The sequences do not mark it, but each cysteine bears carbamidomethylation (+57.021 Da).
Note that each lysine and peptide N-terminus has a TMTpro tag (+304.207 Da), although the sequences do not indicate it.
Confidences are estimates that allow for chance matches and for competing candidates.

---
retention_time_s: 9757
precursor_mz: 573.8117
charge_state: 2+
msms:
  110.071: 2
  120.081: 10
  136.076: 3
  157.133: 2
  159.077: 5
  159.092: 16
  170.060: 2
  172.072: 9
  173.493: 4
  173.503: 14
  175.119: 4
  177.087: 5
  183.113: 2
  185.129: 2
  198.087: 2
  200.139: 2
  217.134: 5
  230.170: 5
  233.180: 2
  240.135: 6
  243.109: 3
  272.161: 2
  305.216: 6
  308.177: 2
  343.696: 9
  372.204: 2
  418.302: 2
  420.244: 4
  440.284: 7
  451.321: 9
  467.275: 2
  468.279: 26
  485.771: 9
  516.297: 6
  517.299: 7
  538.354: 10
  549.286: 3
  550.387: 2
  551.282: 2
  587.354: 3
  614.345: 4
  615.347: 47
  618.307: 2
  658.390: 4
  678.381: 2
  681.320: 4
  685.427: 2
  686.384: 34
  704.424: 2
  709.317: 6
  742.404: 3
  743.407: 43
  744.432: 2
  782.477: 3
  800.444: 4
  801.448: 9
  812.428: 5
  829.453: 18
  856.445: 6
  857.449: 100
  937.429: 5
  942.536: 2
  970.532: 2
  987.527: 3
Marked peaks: {"120.081": "imm F", "136.076": "imm Y", "157.133": "internal LA-CO", "159.077": "y2-H2O", "172.072": "internal GN", "177.087": "y2", "185.129": "internal LA", "243.109": "internal AGN", "272.161": "y3-H2O", "305.216": "tag ion", "440.284": "a1", "468.279": "b1", "587.354": "a2", "615.347": "b2", "658.390": "a3", "686.384": "b3", "743.407": "b4", "829.453": "a5", "857.449": "b5", "942.536": "a6", "970.532": "b6"}
Rank 1: YFAGNLAS [99%]
PTMs: only the fixed ones
Calculated monoisotopic mass: 1145.6042 Da
Intensity explained: 63%
Cleavages seen: 6 of 7
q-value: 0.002
Specificity: one end was not made by the enzyme

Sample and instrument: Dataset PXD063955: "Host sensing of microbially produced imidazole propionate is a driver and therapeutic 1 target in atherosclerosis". The origin of the sample is Mus musculus. Enzyme: trypsin. Instrument = Orbitrap Fusion; fragmentation = HCD.